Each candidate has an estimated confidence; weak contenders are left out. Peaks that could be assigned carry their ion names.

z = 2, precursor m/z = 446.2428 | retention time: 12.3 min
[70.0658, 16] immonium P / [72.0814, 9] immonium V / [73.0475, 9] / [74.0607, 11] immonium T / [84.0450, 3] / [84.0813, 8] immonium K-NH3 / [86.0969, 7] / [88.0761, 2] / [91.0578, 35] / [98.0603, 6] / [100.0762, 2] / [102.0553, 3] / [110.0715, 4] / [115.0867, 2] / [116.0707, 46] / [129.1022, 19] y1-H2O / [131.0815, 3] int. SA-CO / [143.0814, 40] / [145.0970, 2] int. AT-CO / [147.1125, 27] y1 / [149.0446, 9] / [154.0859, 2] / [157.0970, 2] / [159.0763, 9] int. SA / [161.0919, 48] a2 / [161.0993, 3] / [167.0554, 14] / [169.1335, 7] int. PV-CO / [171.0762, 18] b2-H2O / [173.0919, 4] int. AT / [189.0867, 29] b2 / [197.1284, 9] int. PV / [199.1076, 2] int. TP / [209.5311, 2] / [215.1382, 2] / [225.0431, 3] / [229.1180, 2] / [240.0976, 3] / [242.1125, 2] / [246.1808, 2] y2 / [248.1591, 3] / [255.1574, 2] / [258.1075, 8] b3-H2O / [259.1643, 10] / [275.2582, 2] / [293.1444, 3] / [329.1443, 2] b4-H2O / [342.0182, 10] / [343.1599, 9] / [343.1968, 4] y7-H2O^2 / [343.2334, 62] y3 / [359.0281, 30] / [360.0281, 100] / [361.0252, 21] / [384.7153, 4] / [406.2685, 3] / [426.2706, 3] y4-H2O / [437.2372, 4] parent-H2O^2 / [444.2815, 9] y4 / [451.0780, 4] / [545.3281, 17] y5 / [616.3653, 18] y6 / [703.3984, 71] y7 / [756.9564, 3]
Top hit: STSATTPVK
Estimated confidence: 99%
Other possibilities: none close
Modified residues: none
Elemental formula: C37H66N10O15
Calculated mass: 890.4709 Da
Explained intensity: 51%
Cleavages seen: 7 of 8
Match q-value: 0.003
Protein's organism: Homo sapiens
Precursor neutral mass: 890.471 Da

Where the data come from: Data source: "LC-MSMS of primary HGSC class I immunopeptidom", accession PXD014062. The sample was prepared from Homo sapiens. The sample: material: ovarian tumor tissue; clinical group: high-grade serous ovarian carcinoma; extract: MHC class I immunoprecipitated peptides (W6/32). Sample preparation did not include digestion with a protease. Source instrument: Q Exactive HF.